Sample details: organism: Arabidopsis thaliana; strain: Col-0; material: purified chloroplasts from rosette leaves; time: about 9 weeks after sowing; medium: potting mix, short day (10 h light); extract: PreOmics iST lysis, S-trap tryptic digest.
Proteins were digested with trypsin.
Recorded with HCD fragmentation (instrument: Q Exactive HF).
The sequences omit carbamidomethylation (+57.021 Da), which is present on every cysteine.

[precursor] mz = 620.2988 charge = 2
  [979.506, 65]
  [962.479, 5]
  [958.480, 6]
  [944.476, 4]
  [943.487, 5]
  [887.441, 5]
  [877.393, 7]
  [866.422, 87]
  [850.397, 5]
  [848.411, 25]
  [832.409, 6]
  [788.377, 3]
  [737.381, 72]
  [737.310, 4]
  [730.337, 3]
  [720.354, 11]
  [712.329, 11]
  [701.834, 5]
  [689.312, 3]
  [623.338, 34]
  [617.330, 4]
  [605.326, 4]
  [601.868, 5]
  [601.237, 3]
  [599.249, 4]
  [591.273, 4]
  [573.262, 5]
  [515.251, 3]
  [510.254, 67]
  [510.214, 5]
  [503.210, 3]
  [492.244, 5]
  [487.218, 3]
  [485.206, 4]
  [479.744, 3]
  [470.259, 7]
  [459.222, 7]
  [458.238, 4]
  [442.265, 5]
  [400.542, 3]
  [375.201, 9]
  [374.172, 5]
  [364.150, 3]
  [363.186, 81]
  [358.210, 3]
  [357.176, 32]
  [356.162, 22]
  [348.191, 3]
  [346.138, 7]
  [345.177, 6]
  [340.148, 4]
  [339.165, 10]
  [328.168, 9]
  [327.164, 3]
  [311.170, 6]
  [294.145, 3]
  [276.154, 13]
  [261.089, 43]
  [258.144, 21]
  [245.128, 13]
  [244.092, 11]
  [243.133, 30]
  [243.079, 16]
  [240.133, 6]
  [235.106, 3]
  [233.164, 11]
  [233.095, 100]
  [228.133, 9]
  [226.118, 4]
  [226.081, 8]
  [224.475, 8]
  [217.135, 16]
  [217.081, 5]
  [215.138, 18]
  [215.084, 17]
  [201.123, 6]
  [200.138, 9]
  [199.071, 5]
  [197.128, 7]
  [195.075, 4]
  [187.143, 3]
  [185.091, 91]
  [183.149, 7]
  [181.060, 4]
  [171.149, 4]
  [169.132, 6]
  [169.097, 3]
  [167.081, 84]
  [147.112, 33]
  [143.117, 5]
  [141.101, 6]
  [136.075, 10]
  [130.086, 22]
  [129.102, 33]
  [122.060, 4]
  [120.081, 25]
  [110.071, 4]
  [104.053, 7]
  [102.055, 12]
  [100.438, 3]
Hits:
- EMLENLFSEK (confidence 0.99)
PTMs: none
Monoisotopic mass: 1238.5853 Da
Precursor mass error: -1.8 ppm
Intensity explained: 69%
Cleavages seen: 8 of 9
Measured neutral mass: 1238.583 Da
Peak identities: a1 = 102.055; Imm-M = 104.053; Imm-F = 120.081; y1-H2O = 129.102; y1-NH3 = 130.086; y1 = 147.112; int(SE-H2O) = 199.071; int(NL-CO) = 200.138; int(LE-CO) = 215.138; int(SE) = 217.081; int(EN-H2O) = 226.081; int(NL) = 228.133; a2 = 233.095; int(FS) = 235.106; b2-H2O = 243.079; int(LE) = 243.133; int(EN) = 244.092; y2-H2O = 258.144; b2 = 261.089; y2 = 276.154; int(LEN-H2O) = 339.165; y3-H2O = 345.177; int(FSE-H2O) = 346.138; int(LFS) = 348.191; b3-H2O = 356.162; int(LEN) = 357.176; y3 = 363.186; int(FSE) = 364.150; b3 = 374.172; int(NLF) = 375.201; int(LENL) = 470.259; b4-H2O = 485.206; y4-H2O = 492.244; b4 = 503.210; y4 = 510.254; b5-H2O = 599.249; y5-H2O = 605.326; y5 = 623.338; b6-H2O = 712.329; y6-NH3 = 720.354; b6 = 730.337; y6 = 737.381; y7-H2O = 848.411; y7 = 866.422; y8-NH3 = 962.479; y8 = 979.506